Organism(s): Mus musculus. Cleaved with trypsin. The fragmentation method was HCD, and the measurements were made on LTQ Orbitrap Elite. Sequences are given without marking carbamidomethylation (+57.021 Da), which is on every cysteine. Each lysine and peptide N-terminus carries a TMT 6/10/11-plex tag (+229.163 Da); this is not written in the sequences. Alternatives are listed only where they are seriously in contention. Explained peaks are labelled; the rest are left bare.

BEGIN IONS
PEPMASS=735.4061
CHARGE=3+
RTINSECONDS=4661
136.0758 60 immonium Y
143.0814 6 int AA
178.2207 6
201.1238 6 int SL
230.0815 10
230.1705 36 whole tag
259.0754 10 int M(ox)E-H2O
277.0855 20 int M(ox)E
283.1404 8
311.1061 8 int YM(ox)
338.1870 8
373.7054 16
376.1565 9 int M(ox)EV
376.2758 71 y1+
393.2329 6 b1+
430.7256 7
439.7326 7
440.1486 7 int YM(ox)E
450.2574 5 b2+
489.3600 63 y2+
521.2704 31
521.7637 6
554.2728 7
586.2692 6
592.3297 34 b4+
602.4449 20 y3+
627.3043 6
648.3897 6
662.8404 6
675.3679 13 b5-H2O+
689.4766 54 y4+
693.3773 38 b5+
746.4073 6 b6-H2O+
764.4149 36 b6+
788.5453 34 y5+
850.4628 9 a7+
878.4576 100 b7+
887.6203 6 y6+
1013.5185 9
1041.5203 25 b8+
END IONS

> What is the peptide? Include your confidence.
YGAATANYM(ox)EVVSLLK
Confidence in the match: secure
Alternative assignments: none in contention

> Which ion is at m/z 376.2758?
The ion at m/z 376.2758 is y1+, corresponding to the last residue (K), charge 1+.

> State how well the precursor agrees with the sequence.
Theoretical m/z 735.4061; mass error 0.0 ppm.

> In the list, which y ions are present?
y1, y2, y3, y4, y5 and y6.